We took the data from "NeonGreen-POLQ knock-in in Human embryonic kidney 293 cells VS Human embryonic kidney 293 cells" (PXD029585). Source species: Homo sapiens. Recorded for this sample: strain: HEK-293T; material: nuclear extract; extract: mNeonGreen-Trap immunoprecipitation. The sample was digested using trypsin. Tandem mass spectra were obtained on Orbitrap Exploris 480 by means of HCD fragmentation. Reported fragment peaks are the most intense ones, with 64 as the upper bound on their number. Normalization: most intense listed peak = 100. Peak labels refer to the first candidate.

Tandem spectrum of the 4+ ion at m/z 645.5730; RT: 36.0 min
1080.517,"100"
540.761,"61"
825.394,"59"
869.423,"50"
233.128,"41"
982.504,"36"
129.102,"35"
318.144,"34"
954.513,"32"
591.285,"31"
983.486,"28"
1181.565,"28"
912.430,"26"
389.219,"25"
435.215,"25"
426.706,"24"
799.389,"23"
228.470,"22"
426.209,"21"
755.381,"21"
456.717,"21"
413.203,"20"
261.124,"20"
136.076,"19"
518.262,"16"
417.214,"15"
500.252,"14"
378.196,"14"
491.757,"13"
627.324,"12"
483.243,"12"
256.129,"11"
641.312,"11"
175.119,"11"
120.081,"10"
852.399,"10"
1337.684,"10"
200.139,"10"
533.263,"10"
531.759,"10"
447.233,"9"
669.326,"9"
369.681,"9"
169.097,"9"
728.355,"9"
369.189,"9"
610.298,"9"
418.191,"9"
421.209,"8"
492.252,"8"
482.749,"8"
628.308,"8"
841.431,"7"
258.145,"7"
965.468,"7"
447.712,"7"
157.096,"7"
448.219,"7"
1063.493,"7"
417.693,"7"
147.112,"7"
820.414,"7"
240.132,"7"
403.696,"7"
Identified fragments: y1 = 175.119 | y4 = 447.233 | y6 = 641.312 | y8 = 825.394 | y8++ = 413.203 | y9 = 912.430 | y9++ = 456.717 | y11 = 1080.517 | y11++ = 540.761 | y12 = 1181.565 | y12++ = 591.285 | y14++ = 669.326 | y16++ = 799.389 | y16+++ = 533.263 | b5 = 627.324 | b6 = 755.381 | b6++ = 378.196 | b7 = 869.423 | b7++ = 435.215 | b8 = 982.504 | b8++ = 491.757 | y9-H2O++ = 447.712 | y11-NH3 = 1063.493 | y11-H2O++ = 531.759 | b5-NH3 = 610.298 | b6-H2O++ = 369.189 | b6-NH3++ = 369.681 | b7-NH3 = 852.399 | b7-H2O++ = 426.209 | b7-NH3++ = 426.706 | b8-NH3 = 965.468 | b8-H2O++ = 482.749 | b8-NH3++ = 483.243 | a2 = 200.139 | a7 = 841.431 | a8 = 954.513 | int(GV-CO) = 129.102 | int(GV) = 157.096 | int(PA) = 169.097 | int(PY-CO) = 233.128 | int(GVT-H2O) = 240.132 | int(PAS) = 256.129 | int(GVT) = 258.145 | int(PY) = 261.124 | int(PYG) = 318.144 | int(PYGV) = 417.214 | int(YGVT) = 421.209 | int(PYGVT) = 518.262 | Imm-Y = 136.076
Proposed peptide: QVRDQQNLPYGVTPASPSGHSQGR
Match confidence: 0.99
Elemental formula: C108H171N37O37; Calculated monoisotopic mass: 2578.2637 Da; Matched intensity: 85%; Cleavages seen: 12 of 23; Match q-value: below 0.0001; Protein: Serine/threonine-protein kinase MARK2 (MARK2, Q7KZI7); Location: 604-627; Organism: Homo sapiens; Order not shown by the fragments: Q1-Q5, P9-Y10, G11-V12, P14-A15, P17-S18, G19-H20, S21-G23